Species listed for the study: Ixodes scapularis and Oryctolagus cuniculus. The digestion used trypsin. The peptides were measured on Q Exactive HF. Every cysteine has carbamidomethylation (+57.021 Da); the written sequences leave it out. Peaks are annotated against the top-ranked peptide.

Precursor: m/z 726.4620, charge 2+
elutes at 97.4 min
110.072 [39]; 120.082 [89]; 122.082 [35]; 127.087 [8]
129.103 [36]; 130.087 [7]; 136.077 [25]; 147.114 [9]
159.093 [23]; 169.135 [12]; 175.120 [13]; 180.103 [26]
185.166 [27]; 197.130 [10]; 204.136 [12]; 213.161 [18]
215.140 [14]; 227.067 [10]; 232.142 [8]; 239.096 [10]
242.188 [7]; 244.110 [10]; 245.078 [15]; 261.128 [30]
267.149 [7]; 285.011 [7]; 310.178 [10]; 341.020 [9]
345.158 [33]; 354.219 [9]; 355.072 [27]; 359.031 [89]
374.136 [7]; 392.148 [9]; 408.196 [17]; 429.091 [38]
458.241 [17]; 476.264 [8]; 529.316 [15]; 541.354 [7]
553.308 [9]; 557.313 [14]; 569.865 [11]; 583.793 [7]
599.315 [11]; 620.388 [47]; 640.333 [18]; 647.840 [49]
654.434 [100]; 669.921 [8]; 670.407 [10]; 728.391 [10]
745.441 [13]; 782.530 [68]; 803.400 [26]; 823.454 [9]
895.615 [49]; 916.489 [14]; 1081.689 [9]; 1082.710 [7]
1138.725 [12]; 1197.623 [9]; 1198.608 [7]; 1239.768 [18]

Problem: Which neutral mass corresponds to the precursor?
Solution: 1450.909 Da, which is the difference m/z − 1.00728 multiplied by 2.

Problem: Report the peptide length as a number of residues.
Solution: A total of 13 residues.

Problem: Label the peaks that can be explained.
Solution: 175.12 (y1 +R), 232.14 (y2 +G), 654.43 (y6), 782.53 (y7 +K), 895.62 (y8 +I), 1081.69 (y9 +W), 541.35 (y9 2+), 1138.73 (y10 +G), 569.87 (y10 2+), 1239.77 (y11 +T), 620.39 (y11 2+), 669.92 (y12 2+ +V), 213.16 (b2 +LV), 557.31 (b5 +TGW), 185.17 (a2), 529.32 (a5), 345.16 (int. TGW), 458.24 (int. TGWI), 159.09 (imm(W))

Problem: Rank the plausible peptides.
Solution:
1. LVTGWIKPIVIGR | 99%

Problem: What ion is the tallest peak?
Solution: What appears at m/z 654.434 is y6, namely the last 6 residues (PIVIGR), charge 1+.

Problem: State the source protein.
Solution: Isocitrate dehydrogenase [NADP] (8051027, B7PFJ2, Ixodes scapularis), residues 119 to 131.

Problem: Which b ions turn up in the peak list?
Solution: b2 and b5.

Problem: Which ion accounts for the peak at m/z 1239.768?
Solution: For m/z 1239.768, the assignment is y11: the last 11 residues (TGWIKPIVIGR), charge 1+.